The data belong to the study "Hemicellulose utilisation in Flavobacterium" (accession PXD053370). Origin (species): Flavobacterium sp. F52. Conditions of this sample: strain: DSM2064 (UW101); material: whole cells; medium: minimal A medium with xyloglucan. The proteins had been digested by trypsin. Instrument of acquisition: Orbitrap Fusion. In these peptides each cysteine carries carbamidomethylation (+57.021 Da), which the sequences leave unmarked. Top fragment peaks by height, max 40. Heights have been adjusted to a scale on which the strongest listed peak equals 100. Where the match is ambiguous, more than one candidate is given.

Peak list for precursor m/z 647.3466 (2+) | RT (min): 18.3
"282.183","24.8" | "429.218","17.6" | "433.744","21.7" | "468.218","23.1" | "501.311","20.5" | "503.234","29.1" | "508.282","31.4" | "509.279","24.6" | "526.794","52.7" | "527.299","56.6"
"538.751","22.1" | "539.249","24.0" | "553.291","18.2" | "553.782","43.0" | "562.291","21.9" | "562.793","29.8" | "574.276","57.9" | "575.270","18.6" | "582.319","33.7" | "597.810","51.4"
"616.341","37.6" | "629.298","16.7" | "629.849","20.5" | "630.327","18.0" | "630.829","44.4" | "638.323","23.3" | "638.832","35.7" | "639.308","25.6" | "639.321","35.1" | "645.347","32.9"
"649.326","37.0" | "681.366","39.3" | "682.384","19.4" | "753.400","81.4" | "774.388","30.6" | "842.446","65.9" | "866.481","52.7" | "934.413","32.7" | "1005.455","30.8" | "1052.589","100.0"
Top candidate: VAQELHDGVLGR
Conf.: near certain, 99%
PTMs: none
Calculated monoisotopic mass: 1292.6837 Da
Intensity explained: 30%
Bond coverage: 6 of 11
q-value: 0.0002
Observed mass: 1292.679 Da
Residues the ladder does not order: Q3-E4, G8-R12
Peak identities:
"282.183","24.8" (none) | "429.218","17.6" (none) | "433.744","21.7" (y8++) | "468.218","23.1" (none) | "501.311","20.5" (y5) | "503.234","29.1" (none) | "508.282","31.4" (none) | "509.279","24.6" (none) | "526.794","52.7" (none) | "527.299","56.6" (none)
"538.751","22.1" (none) | "539.249","24.0" (none) | "553.291","18.2" (y10-H2O++) | "553.782","43.0" (y10-NH3++) | "562.291","21.9" (y10++) | "562.793","29.8" (y10++ isotope) | "574.276","57.9" (none) | "575.270","18.6" (none) | "582.319","33.7" (none) | "597.810","51.4" (y11++)
"616.341","37.6" (y6) | "629.298","16.7" (none) | "629.849","20.5" (none) | "630.327","18.0" (none) | "630.829","44.4" (none) | "638.323","23.3" (none) | "638.832","35.7" (precursor-NH3++) | "639.308","25.6" (none) | "639.321","35.1" (none) | "645.347","32.9" (none)
"649.326","37.0" (none) | "681.366","39.3" (none) | "682.384","19.4" (none) | "753.400","81.4" (y7) | "774.388","30.6" (none) | "842.446","65.9" (none) | "866.481","52.7" (y8) | "934.413","32.7" (none) | "1005.455","30.8" (none) | "1052.589","100.0" (none)